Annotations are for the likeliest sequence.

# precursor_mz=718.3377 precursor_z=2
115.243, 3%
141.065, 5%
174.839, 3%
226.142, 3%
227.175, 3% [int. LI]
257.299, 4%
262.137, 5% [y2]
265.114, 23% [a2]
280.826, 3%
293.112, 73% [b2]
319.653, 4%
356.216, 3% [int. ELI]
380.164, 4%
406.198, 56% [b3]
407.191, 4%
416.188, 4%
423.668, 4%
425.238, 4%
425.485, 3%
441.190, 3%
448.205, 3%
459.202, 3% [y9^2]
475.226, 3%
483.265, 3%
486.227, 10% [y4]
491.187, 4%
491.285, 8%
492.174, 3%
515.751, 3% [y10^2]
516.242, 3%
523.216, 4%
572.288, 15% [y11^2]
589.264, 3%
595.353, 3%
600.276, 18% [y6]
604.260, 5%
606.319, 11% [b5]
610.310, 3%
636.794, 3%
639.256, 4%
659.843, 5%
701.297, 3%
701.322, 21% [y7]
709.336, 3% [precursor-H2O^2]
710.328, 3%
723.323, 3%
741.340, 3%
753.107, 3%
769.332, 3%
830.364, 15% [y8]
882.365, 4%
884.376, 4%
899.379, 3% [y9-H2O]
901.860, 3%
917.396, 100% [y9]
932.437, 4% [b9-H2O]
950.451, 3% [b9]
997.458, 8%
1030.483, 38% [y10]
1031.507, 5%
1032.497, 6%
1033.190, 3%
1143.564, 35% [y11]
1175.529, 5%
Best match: YELISETGGSHDK
Match confidence: 99%
Next best: none
Modified residues: none | Calculated mass: 1434.6627 Da | Intensity explained: 73% | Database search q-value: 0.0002 | Neutral mass: 1434.661 Da | Stretches of unproven order: Y1-E2, S10-H11, D12-K13

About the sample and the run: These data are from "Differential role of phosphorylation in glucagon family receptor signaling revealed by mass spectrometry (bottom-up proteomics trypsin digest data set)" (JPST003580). Sampled organism(s): Homo sapiens. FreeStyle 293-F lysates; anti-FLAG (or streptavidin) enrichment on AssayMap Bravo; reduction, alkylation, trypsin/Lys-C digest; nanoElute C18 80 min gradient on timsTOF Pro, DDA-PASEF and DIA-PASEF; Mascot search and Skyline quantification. Proteins were proteolysed with trypsin.